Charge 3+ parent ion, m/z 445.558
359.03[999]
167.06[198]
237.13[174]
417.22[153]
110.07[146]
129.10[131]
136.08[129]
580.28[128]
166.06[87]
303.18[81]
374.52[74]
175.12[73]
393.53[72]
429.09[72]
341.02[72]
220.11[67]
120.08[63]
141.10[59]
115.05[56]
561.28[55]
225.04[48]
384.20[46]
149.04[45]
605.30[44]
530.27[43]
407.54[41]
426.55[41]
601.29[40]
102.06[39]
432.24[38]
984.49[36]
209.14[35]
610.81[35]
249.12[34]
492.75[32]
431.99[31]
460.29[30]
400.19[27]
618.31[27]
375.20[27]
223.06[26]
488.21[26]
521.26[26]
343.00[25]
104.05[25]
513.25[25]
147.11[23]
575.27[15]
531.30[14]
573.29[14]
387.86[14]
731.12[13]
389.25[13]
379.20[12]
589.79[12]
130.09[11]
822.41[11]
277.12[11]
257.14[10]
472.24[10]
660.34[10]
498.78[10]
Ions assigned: y1 +R at 175.12; y2 +Q at 303.18; y3 +N at 417.22; y4 +Y at 580.28; b2 +VH at 237.13; b3 +F at 384.20; b4 +E at 513.25; y3-17 at 400.19; a2 at 209.14; imm(E) at 102.06; imm(H) at 110.07; imm(F) at 120.08; imm(Y) at 136.08
Candidate: VHFEK(gg)YNQR
Conf.: 99%
PTMs: a diglycine remnant of ubiquitin on K5; Formula: C59H87N19O17; Calculated monoisotopic mass: 1333.6527 Da; Intensity explained: 28%; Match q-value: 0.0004; From protein: Pseudouridylate synthase 1 homolog (Pus1, Q9WU56); Protein's organism: Mus musculus; Observed mass: 1333.652 Da; Order not shown by the fragments: V1-H2

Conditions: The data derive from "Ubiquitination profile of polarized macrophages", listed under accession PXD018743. The sample was sourced from Mus musculus. Conditions of this sample: material: macrophages; treatment: lipopolysaccharide; extract: K-ε-GG ubiquitin remnant peptide enrichment. Protease: trypsin. Precursors were fragmented using HCD; instrument: Q Exactive.